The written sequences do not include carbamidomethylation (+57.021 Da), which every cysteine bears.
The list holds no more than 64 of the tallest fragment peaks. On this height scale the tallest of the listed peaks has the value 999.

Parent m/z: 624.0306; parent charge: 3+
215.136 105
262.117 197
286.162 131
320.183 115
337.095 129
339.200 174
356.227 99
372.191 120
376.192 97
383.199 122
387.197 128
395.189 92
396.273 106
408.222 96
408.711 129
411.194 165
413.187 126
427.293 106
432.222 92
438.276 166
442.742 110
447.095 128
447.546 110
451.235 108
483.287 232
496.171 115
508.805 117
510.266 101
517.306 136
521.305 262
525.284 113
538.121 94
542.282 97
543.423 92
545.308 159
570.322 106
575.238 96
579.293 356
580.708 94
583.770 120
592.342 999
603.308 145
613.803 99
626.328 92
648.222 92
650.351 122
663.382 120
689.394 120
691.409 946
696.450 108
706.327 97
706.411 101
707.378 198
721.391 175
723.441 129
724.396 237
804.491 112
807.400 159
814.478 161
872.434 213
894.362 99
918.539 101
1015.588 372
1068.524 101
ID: VIGNVASTLPNLVAFNIK (90%)
Calculated monoisotopic mass: 1869.0724 Da
Share of listed intensity explained: 33%
Backbone bonds with an ion: 7 of 17
Neutral mass: 1869.070 Da
Fragment annotation: 592.34 is y5, 691.41 is y6, 1015.59 is y9, 521.31 is y4, 724.40 is b8-H2O, 483.29 is b5, 804.49 is y7, 918.54 is y8, 356.23 is y3-H2O, 432.22 is int. VAFN

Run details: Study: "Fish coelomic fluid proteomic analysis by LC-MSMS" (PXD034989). Peptides were produced with trypsin as the protease. Data were collected on timsTOF Pro.